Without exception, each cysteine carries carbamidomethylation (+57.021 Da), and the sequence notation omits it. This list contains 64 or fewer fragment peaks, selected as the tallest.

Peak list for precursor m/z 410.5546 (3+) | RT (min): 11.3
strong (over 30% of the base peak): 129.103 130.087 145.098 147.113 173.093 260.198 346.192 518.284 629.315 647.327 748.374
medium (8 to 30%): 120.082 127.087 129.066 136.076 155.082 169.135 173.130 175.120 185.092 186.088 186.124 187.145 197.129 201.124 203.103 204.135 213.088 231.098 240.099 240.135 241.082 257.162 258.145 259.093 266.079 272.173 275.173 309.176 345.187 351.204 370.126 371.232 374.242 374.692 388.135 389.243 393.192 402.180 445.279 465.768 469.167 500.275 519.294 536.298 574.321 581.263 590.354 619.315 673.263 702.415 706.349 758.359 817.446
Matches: {"NGQIDKEAVQK": "very high, 99%"}
Calculated mass: 1228.6412 Da
Intensity explained: 23%
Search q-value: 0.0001
From protein: ATP-dependent 6-phosphofructokinase, platelet type (PFKP, Q01813)
Protein positions: 151-161
Neutral mass: 1228.642 Da
Fragment assignments: y1-H2O+ 129.103, y1-NH3+ 130.087, y1+ 147.113, y2-H2O+ 257.162, y2-NH3+ 258.145, y2+ 275.173, y3+ 374.242, b7++ 393.192, y4+ 445.279, y8++ 465.768, y5+ 574.321, y6+ 702.415, y7+ 817.446

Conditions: The sample analysed here came from Homo sapiens. Experimental condition: material: conditioned medium; extract: GFP-trap immunoprecipitation after DTBP cross-linking. Enzyme used for proteolysis: trypsin. Spectra were recorded on Q Exactive HF using HCD fragmentation.